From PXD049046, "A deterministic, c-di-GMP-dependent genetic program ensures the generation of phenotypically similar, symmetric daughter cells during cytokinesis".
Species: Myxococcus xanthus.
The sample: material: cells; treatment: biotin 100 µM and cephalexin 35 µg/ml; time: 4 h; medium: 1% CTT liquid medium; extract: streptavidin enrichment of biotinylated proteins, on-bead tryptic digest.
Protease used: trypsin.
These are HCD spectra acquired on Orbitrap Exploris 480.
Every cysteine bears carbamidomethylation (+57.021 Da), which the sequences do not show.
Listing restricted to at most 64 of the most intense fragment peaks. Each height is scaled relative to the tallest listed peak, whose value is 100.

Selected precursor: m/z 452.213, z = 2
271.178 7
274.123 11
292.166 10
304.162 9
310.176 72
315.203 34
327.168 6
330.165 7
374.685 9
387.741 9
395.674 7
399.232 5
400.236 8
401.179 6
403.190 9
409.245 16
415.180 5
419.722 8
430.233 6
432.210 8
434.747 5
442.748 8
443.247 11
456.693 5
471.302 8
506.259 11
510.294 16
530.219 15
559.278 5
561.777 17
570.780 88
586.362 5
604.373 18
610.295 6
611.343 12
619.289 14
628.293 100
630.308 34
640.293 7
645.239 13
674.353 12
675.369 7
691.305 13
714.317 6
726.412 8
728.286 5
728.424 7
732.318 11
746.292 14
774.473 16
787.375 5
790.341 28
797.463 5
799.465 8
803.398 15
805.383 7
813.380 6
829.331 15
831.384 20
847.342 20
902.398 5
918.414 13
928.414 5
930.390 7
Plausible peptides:
- LCAEDPAK [0.90]
Mods: only the fixed ones | Chemical formula: C37H62N10O14S | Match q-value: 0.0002 | Observed mass: 902.411 Da
Peak annotations: 315.203 y3 | 430.233 y4 | 559.278 y5 | 630.308 y6 | 790.341 y7 | 395.674 y7++ | 274.123 b2
Another precursor seems to contribute: TDEREDTTVYK, 3+, precursor 452.88. Ions: 310.176 y2 | 409.245 y3 | 510.294 y4 | 611.343 y5 | 746.292 b6 | 847.342 b7